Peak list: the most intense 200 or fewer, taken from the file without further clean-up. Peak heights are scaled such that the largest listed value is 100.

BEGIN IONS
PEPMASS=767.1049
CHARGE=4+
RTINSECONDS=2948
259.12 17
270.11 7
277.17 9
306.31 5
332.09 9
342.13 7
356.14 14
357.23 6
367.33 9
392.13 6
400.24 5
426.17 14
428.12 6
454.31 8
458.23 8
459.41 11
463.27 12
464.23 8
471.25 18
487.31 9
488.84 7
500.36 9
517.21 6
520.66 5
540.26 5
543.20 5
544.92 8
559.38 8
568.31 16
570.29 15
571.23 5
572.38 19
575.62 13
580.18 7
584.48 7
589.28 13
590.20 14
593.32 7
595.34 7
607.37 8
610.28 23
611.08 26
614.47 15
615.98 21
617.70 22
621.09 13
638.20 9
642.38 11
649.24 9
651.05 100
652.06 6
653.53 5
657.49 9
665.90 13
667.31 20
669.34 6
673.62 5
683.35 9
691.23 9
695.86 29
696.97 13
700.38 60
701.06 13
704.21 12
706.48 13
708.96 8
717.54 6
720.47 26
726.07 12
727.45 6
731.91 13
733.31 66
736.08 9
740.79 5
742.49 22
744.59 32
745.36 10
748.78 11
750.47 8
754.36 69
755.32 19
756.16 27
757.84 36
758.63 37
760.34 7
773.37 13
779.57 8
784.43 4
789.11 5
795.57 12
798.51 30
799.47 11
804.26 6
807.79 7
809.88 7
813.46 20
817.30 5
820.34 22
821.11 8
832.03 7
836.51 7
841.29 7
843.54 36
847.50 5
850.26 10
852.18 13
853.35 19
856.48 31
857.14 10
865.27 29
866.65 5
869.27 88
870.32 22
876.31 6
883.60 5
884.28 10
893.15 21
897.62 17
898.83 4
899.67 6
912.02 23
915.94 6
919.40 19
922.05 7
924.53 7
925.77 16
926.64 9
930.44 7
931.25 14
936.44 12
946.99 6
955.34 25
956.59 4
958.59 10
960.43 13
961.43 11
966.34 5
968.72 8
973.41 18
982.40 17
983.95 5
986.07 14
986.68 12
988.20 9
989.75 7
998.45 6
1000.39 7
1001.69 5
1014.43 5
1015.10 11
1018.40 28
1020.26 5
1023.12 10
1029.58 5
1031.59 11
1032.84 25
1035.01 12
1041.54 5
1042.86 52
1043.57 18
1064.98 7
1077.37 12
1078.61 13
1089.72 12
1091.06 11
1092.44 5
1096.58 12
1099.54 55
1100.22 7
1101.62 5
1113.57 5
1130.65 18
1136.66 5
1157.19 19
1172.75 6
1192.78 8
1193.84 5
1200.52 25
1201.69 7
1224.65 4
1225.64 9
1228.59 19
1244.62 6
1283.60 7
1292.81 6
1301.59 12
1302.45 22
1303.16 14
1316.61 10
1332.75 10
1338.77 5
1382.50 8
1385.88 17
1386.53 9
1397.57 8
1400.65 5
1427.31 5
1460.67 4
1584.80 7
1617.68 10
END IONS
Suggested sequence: VAVSAEGDDEQQAVDTLIELIDSGFGEEE
Probability correct: 0.90
Elemental formula: C129H201N31O55 | Monoisotopic mass: 3064.3884 Da | Mass error: +0.7 ppm | Matched intensity: 28% | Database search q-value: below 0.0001 | From protein: Phosphocarrier protein HPr (B2M23_04065, A0AAC9W282) | Location: 63-91 | Taxon: Eubacterium limosum | Residues the ladder does not order: V1-V3, S4-G7, D8-E10, Q12-A13, T16-L17, G26-E27
Peak annotations: 259.12 -> y2-H2O, 270.11 -> b3, 277.17 -> y2, 463.27 -> y4, 610.28 -> y5, 614.47 -> b7, 649.24 -> y6-H2O, 651.05 -> b13++, 667.31 -> y6, 700.38 -> b14++, 754.36 -> y7, 755.32 -> y7 iso1, 757.84 -> b15++, 865.27 -> b17++, 869.27 -> y8, 870.32 -> y8 iso1, 973.41 -> b10, 982.40 -> y9, 986.07 -> b19++, 1042.86 -> b20++, 1099.54 -> b21++, 1101.62 -> b11, 1224.65 -> y11, 1228.59 -> b24++, 1283.60 -> b13-NH3, 1302.45 -> b25++

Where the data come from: Derived from Eubacterium limosum. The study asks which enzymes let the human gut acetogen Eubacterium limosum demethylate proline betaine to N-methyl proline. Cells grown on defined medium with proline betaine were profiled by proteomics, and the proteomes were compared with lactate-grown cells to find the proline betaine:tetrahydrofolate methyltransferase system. Recorded for this sample: strain: ATCC 8486; material: cells; medium: defined medium with 50 mM proline betaine; treatment: growth substrate proline betaine. The peptides result from digestion with trypsin. Which instrument? Orbitrap Fusion. The fragment scans are low resolution (about ±0.5 m/z).